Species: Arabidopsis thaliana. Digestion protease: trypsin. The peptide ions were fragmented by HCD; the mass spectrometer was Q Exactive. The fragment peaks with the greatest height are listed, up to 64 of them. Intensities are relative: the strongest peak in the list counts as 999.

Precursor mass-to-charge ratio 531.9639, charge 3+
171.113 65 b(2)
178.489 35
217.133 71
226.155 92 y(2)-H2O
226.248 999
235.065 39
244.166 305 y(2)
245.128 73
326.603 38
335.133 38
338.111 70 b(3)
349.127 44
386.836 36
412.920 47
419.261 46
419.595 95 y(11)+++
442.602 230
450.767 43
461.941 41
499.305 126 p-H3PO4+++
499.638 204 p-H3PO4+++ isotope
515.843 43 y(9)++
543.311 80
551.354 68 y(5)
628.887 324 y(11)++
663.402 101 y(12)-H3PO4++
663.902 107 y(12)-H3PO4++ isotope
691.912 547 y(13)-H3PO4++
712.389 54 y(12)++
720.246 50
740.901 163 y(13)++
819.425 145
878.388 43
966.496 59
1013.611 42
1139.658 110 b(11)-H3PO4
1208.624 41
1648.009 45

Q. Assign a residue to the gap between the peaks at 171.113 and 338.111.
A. The distance between the peaks is 166.998, which fits the residue mass of serine (S) with phosphorylation, 166.998.

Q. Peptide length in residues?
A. It contains 14 residues.

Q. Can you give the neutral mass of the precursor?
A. Taking the proton mass 1.00728 off the m/z and then multiplying by 3 gives 1592.870 Da.

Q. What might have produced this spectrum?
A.
1. LGS(ph)PELRPLPPLPK | very strong